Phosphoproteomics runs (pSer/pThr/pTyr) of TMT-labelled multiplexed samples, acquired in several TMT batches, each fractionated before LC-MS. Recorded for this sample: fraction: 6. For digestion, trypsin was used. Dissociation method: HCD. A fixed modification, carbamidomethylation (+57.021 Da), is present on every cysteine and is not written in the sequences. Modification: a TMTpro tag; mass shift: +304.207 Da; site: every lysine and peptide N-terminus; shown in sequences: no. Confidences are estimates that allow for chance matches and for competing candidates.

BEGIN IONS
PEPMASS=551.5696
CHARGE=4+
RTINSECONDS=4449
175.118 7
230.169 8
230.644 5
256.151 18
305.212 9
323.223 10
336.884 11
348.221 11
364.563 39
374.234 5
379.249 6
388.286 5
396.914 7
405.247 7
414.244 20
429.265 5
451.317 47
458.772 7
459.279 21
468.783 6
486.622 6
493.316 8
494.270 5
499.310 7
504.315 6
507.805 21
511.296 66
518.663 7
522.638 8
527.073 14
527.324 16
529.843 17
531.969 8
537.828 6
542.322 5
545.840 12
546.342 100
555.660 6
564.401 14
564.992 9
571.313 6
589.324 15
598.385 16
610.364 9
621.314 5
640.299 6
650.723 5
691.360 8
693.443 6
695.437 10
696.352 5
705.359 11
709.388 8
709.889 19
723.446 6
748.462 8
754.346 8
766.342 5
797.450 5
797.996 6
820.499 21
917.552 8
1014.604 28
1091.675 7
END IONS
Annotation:
  175.12 y1 +R
  414.24 y4 +PAA
  511.30 y5 +P
  256.15 y5++
  610.36 y6 +V
  723.45 y7 +L
  820.50 y8 +P
  917.55 y9 +P
  459.28 y9++
  1014.60 y10 +P
  507.81 y10++
  336.88 b3+++ +RKD
  494.27 b7+++
  797.45 b8++ +L
  531.97 b8+++
  564.99 b9+++ +V
  1091.68 b4-H3PO4
  546.34 b4-H3PO4++
  748.46 b8-H3PO4++
  798.00 b9-H3PO4++
  527.07 precursor-H3PO4++++
  405.25 int. PPPL
  504.32 int. PPPLV
  305.21 intact tag
  527.32 precursor-H3PO4++++ isotope
Best candidate: RKDT(+79.97)PPPLVPPAAR (confidence 98%)
Intensity explained: 53%
Measured neutral mass: 2202.249 Da
Order not shown by the fragments: R1-D3, P11-A13